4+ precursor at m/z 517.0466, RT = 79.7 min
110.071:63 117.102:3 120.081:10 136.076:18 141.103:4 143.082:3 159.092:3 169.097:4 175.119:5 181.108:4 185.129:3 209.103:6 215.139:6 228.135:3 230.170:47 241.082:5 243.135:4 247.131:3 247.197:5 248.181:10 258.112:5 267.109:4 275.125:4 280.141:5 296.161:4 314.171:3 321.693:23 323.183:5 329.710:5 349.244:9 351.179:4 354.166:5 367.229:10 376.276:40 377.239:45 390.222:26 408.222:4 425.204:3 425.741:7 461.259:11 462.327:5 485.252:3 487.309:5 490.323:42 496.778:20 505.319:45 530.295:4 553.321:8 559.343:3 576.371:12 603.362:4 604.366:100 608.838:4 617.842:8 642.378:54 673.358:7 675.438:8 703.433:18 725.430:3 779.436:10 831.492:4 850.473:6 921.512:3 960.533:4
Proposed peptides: {"[TMT6plex]-FLNVQELAAAHHEK[TMT6plex]": 0.99}
Elemental formula: C88[13C]8H151N23[15N]2O25
Calculated mass: 2064.1522 Da
Intensity explained: 86%
Bonds covered: 13 of 13
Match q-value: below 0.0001
Source protein: Spectrin alpha chain, erythrocytic 1 (SPTA1, P02549)
Protein's organism: Homo sapiens
Observed mass: 2064.157 Da
Residues whose order the peaks leave open: none
Fragment annotation:
immonium H 110.071
immonium F 120.081
internal-AA 143.082
internal-AH-CO 181.108
internal-LA 185.129
internal-AH 209.103
internal-EL-CO 215.139
internal-LN 228.135
cleaved tag 230.170
internal-EL 243.135
internal-HH-CO 247.131
internal-HE 267.109
internal-HH 275.125
internal-AAH 280.141
internal-ELA-H2O 296.161
internal-ELA 314.171
y3++ 321.693
a1 349.244
internal-AAAH 351.179
y1 376.276
b1 377.239
y4++ 390.222
y5++ 425.741
y6++ 461.259
a2 462.327
y2-H2O 487.309
b2 490.323
y7++ 496.778
y2 505.319
y8++ 553.321
a3 576.371
b3 604.366
y9-H2O++ 608.838
y9++ 617.842
y3 642.378
y10-NH3++ 673.358
a4 675.438
b4 703.433
y4 779.436
b5 831.492
y5 850.473
y6 921.512
b6 960.533

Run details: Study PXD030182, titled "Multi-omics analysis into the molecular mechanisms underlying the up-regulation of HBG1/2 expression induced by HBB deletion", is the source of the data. Sample organism: Homo sapiens. Recorded for this sample: strain: HUDEP2; material: cells; mixed conditions: wild type and HBB knockout. The protease used was trypsin. Tandem mass spectra were obtained on LTQ Orbitrap by means of HCD fragmentation.